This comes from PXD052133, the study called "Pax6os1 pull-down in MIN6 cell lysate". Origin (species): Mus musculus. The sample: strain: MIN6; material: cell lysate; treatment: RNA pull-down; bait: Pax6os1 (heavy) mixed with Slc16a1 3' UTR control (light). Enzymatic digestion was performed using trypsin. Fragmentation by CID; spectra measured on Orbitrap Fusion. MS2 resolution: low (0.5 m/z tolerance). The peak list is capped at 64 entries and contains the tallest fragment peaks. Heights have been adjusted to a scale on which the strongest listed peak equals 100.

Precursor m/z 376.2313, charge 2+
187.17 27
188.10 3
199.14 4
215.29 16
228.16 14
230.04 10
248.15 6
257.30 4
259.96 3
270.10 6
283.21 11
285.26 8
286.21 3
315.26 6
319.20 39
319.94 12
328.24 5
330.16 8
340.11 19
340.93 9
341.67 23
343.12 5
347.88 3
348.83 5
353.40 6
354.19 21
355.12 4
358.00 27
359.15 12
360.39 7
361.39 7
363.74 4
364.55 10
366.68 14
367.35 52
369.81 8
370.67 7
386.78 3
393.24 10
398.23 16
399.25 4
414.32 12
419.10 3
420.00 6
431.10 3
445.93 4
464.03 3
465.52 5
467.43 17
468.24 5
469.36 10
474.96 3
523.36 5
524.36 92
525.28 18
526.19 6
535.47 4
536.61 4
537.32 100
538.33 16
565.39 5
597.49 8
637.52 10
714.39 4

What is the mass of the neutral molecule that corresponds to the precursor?
Subtract 1.00728 from the m/z and multiply the result by 2: 750.448 Da.

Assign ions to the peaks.
mz,ion
228.16,b3
283.21,y3
285.26,b4
319.20,y7^2
354.19,y4
355.12,y4 M+1
367.35,parent-18^2
398.23,b5
399.25,b5 M+1
467.43,y5
468.24,y5 M+1
469.36,b6
524.36,y6
525.28,y6 M+1
597.49,b8
637.52,y7

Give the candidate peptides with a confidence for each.
- GGLGLAGAK[Label:13C(6)15N(2)] (prob. 0.99)

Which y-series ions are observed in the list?
y3, y4, y5, y6 and y7.